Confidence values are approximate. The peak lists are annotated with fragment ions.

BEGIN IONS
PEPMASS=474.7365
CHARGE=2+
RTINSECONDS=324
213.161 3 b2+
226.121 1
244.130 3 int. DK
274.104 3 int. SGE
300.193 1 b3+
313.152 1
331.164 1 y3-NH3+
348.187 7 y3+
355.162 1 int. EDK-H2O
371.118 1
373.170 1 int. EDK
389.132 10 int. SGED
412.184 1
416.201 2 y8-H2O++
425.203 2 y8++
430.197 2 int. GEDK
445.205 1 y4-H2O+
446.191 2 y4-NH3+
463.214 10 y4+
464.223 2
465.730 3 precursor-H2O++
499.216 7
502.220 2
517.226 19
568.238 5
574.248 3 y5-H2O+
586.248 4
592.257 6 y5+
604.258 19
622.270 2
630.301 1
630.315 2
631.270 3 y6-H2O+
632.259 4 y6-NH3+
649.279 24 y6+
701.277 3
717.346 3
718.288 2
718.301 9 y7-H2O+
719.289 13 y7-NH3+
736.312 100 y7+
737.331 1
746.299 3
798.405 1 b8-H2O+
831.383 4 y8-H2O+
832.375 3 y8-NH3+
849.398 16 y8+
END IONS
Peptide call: VLSGEDKSN
Confidence in the match: 99%
Chemical formula: C38H65N11O17
Share of listed intensity explained: 75%
Bond coverage: 6 of 8
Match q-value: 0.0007
Measured neutral mass: 947.458 Da
Stretches of unproven order: K7-N9

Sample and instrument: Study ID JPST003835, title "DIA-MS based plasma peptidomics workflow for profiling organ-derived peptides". Sampled organism(s): Mus musculus. Recorded for this sample: material: liver; extract: endogenous peptide extract. No protease digestion was performed before the peptides were measured. Spectra were acquired on timsTOF HT.